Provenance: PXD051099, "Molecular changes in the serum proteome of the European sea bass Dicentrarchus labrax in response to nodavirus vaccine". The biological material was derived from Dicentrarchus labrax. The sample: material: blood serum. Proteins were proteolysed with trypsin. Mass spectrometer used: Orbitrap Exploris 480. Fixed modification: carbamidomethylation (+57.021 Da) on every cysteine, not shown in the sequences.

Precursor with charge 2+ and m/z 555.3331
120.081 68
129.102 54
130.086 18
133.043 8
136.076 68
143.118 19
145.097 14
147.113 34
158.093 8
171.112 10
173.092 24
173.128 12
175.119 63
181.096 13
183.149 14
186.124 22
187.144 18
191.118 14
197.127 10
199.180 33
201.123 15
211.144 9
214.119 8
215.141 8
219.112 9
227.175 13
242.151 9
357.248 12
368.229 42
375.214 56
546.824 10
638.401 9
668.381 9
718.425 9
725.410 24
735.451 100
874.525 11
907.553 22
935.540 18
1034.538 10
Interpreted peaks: 735.451 = y7, 120.081 = immonium F, 175.119 = y1, 375.214 = b3, 368.229 = y7^2+, 725.410 = b7, 907.553 = a9, 935.540 = b9, 183.149 = internal PL-CO, 191.118 = a2, 874.525 = y8-NH3, 197.127 = internal PV, 546.824 = p-NH3^2+, 219.112 = b2, 718.425 = y7-NH3, 638.401 = y6, 668.381 = b6, 211.144 = internal PL, 158.093 = y1-NH3
Interpretation: FARPPVGPLR
P(correct): 0.99
Elemental formula: C52H84N16O11
Mass error: +1.0 ppm
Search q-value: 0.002
Source protein: Carboxylic ester hydrolase (ces3, A0A8P4KE00)
Taxon: Dicentrarchus labrax